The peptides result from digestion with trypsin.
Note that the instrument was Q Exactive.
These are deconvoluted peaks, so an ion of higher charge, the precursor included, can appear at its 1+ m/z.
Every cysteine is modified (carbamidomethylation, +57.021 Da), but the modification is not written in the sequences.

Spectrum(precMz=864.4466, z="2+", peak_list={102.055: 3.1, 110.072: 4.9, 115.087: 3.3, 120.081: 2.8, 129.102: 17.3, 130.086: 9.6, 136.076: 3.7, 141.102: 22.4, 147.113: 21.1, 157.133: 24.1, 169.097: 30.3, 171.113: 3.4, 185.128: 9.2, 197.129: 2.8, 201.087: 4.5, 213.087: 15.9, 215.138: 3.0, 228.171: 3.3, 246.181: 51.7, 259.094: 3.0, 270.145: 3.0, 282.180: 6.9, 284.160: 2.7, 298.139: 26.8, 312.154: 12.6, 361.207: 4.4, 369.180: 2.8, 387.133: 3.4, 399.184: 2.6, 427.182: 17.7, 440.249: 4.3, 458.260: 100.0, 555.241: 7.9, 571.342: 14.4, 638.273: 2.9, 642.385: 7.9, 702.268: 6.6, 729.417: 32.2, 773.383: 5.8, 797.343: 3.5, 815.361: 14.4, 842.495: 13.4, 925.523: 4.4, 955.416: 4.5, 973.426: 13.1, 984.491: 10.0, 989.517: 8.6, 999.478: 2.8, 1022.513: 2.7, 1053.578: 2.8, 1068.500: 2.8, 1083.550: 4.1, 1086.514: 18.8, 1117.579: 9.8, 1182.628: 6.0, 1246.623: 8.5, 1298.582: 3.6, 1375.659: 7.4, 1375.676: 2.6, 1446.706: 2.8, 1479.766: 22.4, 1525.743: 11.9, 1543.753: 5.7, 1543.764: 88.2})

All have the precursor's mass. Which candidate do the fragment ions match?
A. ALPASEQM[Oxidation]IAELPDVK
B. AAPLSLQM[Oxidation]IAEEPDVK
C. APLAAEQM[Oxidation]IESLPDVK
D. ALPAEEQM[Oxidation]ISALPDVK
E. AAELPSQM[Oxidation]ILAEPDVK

ALPAEEQM[Oxidation]ISALPDVK, candidate D.

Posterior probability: 0.99
Peak annotations: imm. E 102.06, y1-H2O 129.10, y1-NH3 130.09, internal-PA-CO 141.10, y1 147.11, a2 157.13, internal-PA 169.10, b2 185.13, internal-AE 201.09, internal-PD 213.09, y2-H2O 228.17, y2 246.18, internal-EE 259.09, b3 282.18, internal-PAE 298.14, internal-PDV 312.15, y3 361.21, internal-PAEE 427.18, y4-H2O 440.25, y4 458.26, internal-PAEEQ 555.24, y5 571.34, y6 642.39, y7 729.42, y8 842.50, y9 989.52, b9 999.48, b10-CH4SO 1022.51, b10-H2O 1068.50, b10 1086.51, y10 1117.58, y11-CH4SO 1182.63, y11 1246.62, y12 1375.68, y13 1446.71, y14-CH4SO 1479.77, y14-H2O 1525.74, y14 1543.76